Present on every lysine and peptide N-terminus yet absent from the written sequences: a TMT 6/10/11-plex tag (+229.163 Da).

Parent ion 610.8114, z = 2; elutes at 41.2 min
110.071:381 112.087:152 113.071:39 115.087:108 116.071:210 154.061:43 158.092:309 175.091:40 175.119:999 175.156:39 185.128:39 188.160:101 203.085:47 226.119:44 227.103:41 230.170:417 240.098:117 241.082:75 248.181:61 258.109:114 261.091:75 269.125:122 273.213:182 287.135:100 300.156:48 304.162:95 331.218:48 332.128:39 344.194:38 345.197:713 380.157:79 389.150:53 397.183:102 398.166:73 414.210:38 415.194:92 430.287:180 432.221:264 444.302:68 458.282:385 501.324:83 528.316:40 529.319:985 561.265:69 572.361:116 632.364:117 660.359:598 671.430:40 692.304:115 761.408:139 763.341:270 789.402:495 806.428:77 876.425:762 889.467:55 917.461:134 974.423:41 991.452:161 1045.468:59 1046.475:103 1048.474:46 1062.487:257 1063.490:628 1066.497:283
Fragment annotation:
112.087  imm(R-NH3)
158.092  y1-NH3
175.091  internal AM-CO
175.119  y1
185.128  internal IA
203.085  internal AM
230.170  whole tag
240.098  internal EQ-H2O
258.109  internal EQ
261.091  internal ME
287.135  y2-NH3
304.162  y2
332.128  internal AME
345.197  b1
389.150  internal MEQ
414.210  y3-H2O
415.194  y3-NH3
430.287  a2
432.221  y3
458.282  b2
501.324  a3
529.319  b3
561.265  y4
632.364  a4
660.359  b4
692.304  y5
761.408  a5
763.341  y6
789.402  b5
876.425  y7
889.467  a6
917.461  b6
Suggested sequence: DIAMEQER (prob. 0.99)
Chemical formula: C47[13C]4H86N13[15N]O18S
Monoisotopic mass: 1219.6070 Da
Precursor error: +1.0 ppm
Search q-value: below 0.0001
From protein: Protein-tyrosine kinase 2-beta (PTK2B, Q14289)
Organism: Homo sapiens
Precursor neutral mass: 1219.608 Da
Residues the ladder does not order: none

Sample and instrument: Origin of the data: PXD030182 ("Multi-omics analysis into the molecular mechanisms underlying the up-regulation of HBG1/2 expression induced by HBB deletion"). The sample originates from Homo sapiens. Recorded for this sample: strain: HUDEP2; material: cells; mixed conditions: wild type and HBB knockout. Peptides were produced with trypsin as the protease. The instrument in this experiment was LTQ Orbitrap; ions were fragmented by HCD.